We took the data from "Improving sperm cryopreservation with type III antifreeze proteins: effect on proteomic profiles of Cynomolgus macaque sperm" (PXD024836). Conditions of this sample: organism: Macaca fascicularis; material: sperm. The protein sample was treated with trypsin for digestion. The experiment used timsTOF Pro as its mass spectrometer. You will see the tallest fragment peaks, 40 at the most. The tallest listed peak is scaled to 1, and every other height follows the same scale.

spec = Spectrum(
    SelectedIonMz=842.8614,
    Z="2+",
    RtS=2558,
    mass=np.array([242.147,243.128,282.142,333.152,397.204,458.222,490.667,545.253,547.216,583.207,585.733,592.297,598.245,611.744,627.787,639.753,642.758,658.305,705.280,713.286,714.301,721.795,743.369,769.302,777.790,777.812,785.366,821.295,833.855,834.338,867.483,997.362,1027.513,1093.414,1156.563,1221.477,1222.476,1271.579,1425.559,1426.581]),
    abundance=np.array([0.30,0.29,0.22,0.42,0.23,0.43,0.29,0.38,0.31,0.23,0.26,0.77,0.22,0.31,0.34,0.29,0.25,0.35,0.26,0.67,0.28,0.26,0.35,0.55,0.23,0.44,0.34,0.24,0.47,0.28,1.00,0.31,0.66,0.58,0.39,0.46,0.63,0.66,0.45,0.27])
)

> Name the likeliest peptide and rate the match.
KEAESC[+57.0215]DC[+57.0215]LQGFQL
Certainty: very strong, 99%
Alternatives: n/a

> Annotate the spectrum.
[(242.147, "y2-H2O"), (243.128, "y2-NH3"), (333.152, "int QGF"), (458.222, "b4"), (490.667, "b8^2"), (545.253, "b5"), (547.216, "b9^2"), (592.297, "y5"), (639.753, "b11^2"), (705.280, "b6"), (713.286, "b12^2"), (833.855, "precursor-H2O^2"), (834.338, "precursor-NH3^2"), (1093.414, "b9"), (1221.477, "b10"), (1222.476, "b10 13C"), (1425.559, "b12")]

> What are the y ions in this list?
y5.